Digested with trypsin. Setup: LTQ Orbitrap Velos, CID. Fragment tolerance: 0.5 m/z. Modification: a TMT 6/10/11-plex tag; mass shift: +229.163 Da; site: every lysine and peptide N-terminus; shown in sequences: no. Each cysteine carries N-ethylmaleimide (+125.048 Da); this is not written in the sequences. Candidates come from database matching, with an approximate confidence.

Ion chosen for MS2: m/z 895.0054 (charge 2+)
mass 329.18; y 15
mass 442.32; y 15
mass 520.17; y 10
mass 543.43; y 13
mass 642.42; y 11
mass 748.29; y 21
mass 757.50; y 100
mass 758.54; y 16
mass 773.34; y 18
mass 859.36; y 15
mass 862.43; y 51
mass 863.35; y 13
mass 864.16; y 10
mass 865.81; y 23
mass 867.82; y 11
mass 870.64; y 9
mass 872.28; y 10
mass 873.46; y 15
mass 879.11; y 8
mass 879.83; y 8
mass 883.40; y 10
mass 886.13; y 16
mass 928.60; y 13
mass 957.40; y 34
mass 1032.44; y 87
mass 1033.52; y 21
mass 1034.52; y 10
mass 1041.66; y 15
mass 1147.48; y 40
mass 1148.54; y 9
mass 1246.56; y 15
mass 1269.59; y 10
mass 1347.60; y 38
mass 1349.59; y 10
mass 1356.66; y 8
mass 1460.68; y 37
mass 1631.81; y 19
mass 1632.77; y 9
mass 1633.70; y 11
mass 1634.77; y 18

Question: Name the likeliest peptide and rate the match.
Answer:
1) VITVDGNICSGK, 99%

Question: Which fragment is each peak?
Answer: 757.50 = b5, 1032.44 = y7, 1147.48 = y8, 1347.60 = y10, 1460.68 = y11, 957.40 = y6-H2O, 748.29 = y4, 1033.52 = y7 M+1, 886.13 = parent-H2O^2, 758.54 = b5 M+1, 1041.66 = b8, 329.18 = b1, 1246.56 = y9, 442.32 = b2, 543.43 = b3, 928.60 = b7, 642.42 = b4, 520.17 = y3, 1269.59 = b9, 1148.54 = y8 M+1, 1356.66 = b10

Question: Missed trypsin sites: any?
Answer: None present.

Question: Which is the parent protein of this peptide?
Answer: NADH dehydrogenase [ubiquinone] 1 alpha subcomplex subunit 10, mitochondrial (Ndufa10, Q99LC3), residues 59 to 70.

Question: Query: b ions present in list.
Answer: b1, b2, b3, b4, b5, b7, b8, b9 and b10.